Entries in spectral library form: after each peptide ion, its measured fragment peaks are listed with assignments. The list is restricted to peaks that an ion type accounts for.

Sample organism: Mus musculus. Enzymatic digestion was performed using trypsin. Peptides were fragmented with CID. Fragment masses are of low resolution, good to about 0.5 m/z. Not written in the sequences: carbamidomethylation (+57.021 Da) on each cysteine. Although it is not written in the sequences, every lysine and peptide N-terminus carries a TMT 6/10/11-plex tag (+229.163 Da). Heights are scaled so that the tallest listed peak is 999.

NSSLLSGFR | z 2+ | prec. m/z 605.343
316.15 <38> (a(1)+),
344.18 <92> (b(1)+),
362.08 <64> (y(3)-NH3+),
379.10 <41> (y(3)+),
431.18 <90> (b(2)+),
449.03 <95> (y(4)-NH3+),
466.10 <62> (y(4)+),
490.15 <34> (a(3)+),
518.23 <99> (b(3)+),
562.15 <33> (y(5)-NH3+),
579.17 <102> (y(5)+),
596.40 <999> (p-H2O++),
631.17 <212> (b(4)+),
632.20 <33> (b(4)+ 13C),
692.13 <51> (y(6)+),
744.23 <239> (b(5)+),
745.26 <37> (b(5)+ 13C),
779.17 <84> (y(7)+),
831.25 <164> (b(6)+),
866.19 <159> (y(8)+),
870.26 <44> (b(7)-H2O+),
888.17 <182> (b(7)+),
889.14 <34> (b(7)+ 13C),
1035.40 <168> (b(8)+)
Conf.: 0.99

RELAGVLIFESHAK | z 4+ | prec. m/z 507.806
292.64 <201> (y(3)++),
336.23 <457> (y(4)++),
376.15 <417> (y(1)+),
377.17 <68> (y(1)+ 13C),
447.23 <621> (y(2)+),
448.23 <83> (y(2)+ 13C),
484.75 <182> (b(7)++),
503.35 <331> (p-H2O++++),
521.99 <228> (y(7)-H2O++ or b(12)-H2O+++),
528.01 <309> (b(12)+++),
530.79 <43> (y(7)++),
541.29 <288> (b(8)++),
551.52 <294> (b(13)+++),
587.33 <57> (y(8)++),
614.75 <175> (b(9)++),
679.42 <999> (b(10)++),
681.36 <31> (b(4)-H2O+),
714.05 <278> (b(11)-H2O++),
722.92 <595> (b(11)++)
Conf.: 0.99

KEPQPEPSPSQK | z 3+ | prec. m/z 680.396
344.59 <176> (y(4)++),
358.78 <105> (b(2)++),
376.25 <48> (y(1)+),
436.78 <151> (y(6)++),
471.27 <351> (b(4)++),
504.25 <31> (y(2)+),
519.72 <21> (b(5)++),
549.77 <105> (y(8)++),
584.32 <999> (b(6)++),
587.27 <30> (b(1)+),
591.16 <36> (y(3)+),
632.79 <62> (b(7)++),
662.36 <106> (y(10)++),
667.40 <111> (b(8)-H2O++),
670.26 <22> (y(4)-H2O+),
674.42 <251> (p-H2O+++),
688.37 <199> (y(4)+),
716.29 <69> (b(2)+),
775.40 <44> (y(5)+),
832.49 <29> (b(11)++),
872.44 <560> (y(6)+),
941.42 <318> (b(4)+),
942.24 <67> (b(4)+ 13C),
1098.38 <119> (y(8)+),
1099.42 <24> (y(8)+ 13C),
1167.68 <114> (b(6)+),
1323.50 <29> (y(10)+),
1324.56 <16> (y(10)+ 13C)
Conf.: 0.99

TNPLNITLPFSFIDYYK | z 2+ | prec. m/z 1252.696
376.24 <39> (y(1)+),
445.18 <93> (b(2)+),
539.25 <66> (y(2)+),
542.23 <28> (b(3)+),
627.20 <34> (a(4)+),
655.14 <82> (b(4)+),
702.25 <444> (y(3)+),
703.36 <50> (y(3)+ 13C),
741.22 <24> (a(5)+),
769.22 <245> (b(5)+),
770.20 <59> (b(5)+ 13C),
817.24 <83> (y(4)+),
818.25 <20> (y(4)+ 13C),
854.25 <52> (a(6)+),
882.33 <295> (b(6)+),
883.39 <57> (b(6)+ 13C),
930.24 <45> (y(5)+),
965.32 <60> (b(7)-H2O+),
983.40 <260> (b(7)+),
984.53 <53> (b(7)+ 13C),
1068.40 <48> (a(8)+),
1077.26 <59> (y(6)+),
1078.40 <319> (b(8)-H2O+ or y(16)-H2O++),
1096.49 <672> (b(8)+),
1097.58 <157> (b(8)+ 13C),
1164.38 <75> (y(7)+),
1165.33 <37> (y(7)+ 13C),
1311.57 <33> (y(8)+),
1340.48 <40> (b(10)+),
1390.51 <36> (y(9)-H2O+),
1408.52 <999> (y(9)+),
1409.61 <516> (y(9)+ 13C),
1427.51 <24> (b(11)+),
1521.54 <174> (y(10)+),
1522.54 <80> (y(10)+ 13C),
1574.53 <28> (b(12)+),
1622.57 <375> (y(11)+),
1623.50 <174> (y(11)+ 13C),
1687.66 <61> (b(13)+),
1688.63 <21> (b(13)+ 13C),
1735.66 <137> (y(12)+),
1736.81 <52> (y(12)+ 13C),
1784.67 <18> (b(14)-H2O+),
1785.65 <32> (b(14)-NH3+),
1802.64 <295> (b(14)+),
1803.66 <149> (b(14)+ 13C),
1849.66 <116> (y(13)+),
1850.63 <61> (y(13)+ 13C),
1965.67 <43> (b(15)+)
Conf.: 0.99

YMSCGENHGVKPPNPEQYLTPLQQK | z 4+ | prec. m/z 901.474
376.21 <68> (y(1)+),
421.60 <102> (y(5)++),
472.17 <42> (y(6)++),
504.23 <67> (y(2)+),
604.67 <35> (b(8)++),
632.21 <102> (y(3)+),
633.32 <45> (y(3)+ 13C),
745.28 <50> (y(4)+),
753.00 <128> (b(4)-H2O+ or b(16)+++),
795.51 <206> (b(17)+++),
842.28 <697> (y(5)+),
843.39 <339> (y(5)+ 13C),
849.75 <658> (b(18)+++),
861.35 <285> (b(11)++),
887.56 <819> (b(19)+++),
921.27 <999> (b(20)+++),
941.40 <56> (y(14)++),
943.34 <281> (y(6)+),
944.30 <58> (y(6)+ 13C),
991.06 <81> (b(22)+++),
1015.22 <45> (b(14)++),
1034.08 <133> (b(23)+++),
1056.39 <73> (y(7)+),
1057.35 <37> (y(7)+ 13C),
1273.97 <36> (b(18)++),
1330.73 <88> (b(19)++),
1381.41 <209> (b(20)++)
Conf.: 0.99